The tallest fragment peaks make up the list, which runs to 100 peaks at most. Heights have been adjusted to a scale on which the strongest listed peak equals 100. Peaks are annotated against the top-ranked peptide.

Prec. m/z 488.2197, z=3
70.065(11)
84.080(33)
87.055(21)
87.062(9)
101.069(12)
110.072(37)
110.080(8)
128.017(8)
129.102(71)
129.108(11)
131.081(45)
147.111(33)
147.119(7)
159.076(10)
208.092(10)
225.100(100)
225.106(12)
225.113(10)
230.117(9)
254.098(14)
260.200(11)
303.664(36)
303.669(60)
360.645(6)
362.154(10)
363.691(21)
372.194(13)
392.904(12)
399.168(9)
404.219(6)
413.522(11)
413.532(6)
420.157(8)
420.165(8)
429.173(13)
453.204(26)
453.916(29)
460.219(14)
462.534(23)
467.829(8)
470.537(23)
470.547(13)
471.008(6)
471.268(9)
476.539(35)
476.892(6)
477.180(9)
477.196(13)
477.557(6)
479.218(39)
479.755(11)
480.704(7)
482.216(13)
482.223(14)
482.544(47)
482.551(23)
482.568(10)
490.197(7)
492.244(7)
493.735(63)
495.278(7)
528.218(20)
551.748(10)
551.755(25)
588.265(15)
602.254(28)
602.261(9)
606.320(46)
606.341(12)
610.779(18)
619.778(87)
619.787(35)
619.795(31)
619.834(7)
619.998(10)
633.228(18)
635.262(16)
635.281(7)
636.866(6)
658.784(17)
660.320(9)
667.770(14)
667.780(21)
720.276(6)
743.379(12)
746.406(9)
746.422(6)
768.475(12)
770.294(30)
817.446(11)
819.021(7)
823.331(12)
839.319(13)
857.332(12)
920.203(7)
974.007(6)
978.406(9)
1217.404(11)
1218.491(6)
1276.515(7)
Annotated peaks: 147.111 is y1 | 131.081 is y2^2+ | 606.320 is y5 | 303.664 is y5^2+ | 743.379 is y6 | 372.194 is y6^2+ | 493.735 is y8^2+ | 619.778 is y10^2+ | 413.522 is y10^3+ | 225.100 is b2 | 362.154 is b3 | 477.180 is b4 | 720.276 is b6 | 360.645 is b6^2+ | 857.332 is b7 | 429.173 is b7^2+ | 528.218 is b9^2+ | 658.784 is b11^2+ | 129.102 is y1-18 | 492.244 is y4-17 | 610.779 is y10-18^2+ | 839.319 is b7-18 | 420.165 is b7-18^2+ | 482.216 is precursor-18^3+ | 482.544 is precursor-17^3+ | 460.219 is internal-PTFN | 70.065 is immonium P | 84.080 is immonium K-17 | 87.055 is immonium N | 101.069 is immonium Q | 110.072 is immonium H | 482.551 is precursor-18^3+ 13C
Leading candidate: SHHDQDHPTFNK
Reliability: 0.99
Could also be: none close
Mods: none; Monoisotopic mass: 1461.6385 Da; Protein: Alpha-1-antitrypsin (SERPINA1, P01009); Protein positions: 38-49; Species: Homo sapiens; Measured neutral mass: 1461.637 Da; Termini: one end was not made by the enzyme; Residues the ladder does not order: S1-H2, Q5-D6, P8-T9

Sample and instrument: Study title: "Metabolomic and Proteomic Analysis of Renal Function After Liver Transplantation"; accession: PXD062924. The sample under study is from Homo sapiens. Recorded for this sample: run type: pooled QC; method: iterative MS/MS, 8 µl injection, HSA/immunoglobulin depleted. Digestion was done with trypsin. The spectra were recorded with CID fragmentation.